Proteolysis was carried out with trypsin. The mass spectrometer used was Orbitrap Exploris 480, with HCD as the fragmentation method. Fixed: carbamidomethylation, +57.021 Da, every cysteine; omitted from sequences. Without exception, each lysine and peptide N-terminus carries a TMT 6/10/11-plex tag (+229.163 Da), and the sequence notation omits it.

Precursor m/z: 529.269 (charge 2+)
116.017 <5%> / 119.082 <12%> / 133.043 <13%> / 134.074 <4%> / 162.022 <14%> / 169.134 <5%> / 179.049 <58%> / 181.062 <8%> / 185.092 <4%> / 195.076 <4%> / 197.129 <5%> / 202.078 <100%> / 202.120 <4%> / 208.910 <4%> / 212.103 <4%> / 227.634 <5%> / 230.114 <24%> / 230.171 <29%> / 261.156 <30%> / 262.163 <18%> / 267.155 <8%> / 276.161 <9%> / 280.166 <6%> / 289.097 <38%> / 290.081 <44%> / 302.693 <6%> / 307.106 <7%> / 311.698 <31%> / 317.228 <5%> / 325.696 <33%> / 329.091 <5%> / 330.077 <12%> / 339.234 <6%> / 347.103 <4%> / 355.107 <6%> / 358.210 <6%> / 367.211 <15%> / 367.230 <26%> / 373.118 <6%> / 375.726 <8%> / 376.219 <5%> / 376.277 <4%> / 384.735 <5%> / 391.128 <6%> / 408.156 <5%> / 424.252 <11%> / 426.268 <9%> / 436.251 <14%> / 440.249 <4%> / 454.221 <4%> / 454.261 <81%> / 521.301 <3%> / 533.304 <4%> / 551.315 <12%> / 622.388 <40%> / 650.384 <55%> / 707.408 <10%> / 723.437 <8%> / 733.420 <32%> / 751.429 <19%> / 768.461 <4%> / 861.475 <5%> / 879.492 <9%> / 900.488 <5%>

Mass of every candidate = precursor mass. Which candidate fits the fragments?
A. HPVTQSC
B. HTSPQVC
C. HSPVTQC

HSPVTQC, labeled C.

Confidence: 0.99
Peak annotations:
* 179.049 = y1+
* 307.106 = y2+
* 408.156 = y3+
* 367.230 = b1+
* 454.261 = b2+
* 551.315 = b3+
* 650.384 = b4+
* 325.696 = b4++
* 751.429 = b5+
* 376.219 = b5++
* 879.492 = b6+
* 440.249 = b6++
* 289.097 = y2-H2O+
* 290.081 = y2-NH3+
* 391.128 = y3-NH3+
* 436.251 = b2-H2O+
* 533.304 = b3-H2O+
* 733.420 = b5-H2O+
* 367.211 = b5-H2O++
* 861.475 = b6-H2O+
* 339.234 = a1+
* 426.268 = a2+
* 622.388 = a4+
* 723.437 = a5+
* 169.134 = int. PV-CO
* 185.092 = int. SP
* 197.129 = int. PV
* 202.120 = int. TQ-CO
* 212.103 = int. TQ-H2O
* 230.114 = int. TQ
* 133.043 = C(cam) immonium
* 230.171 = whole tag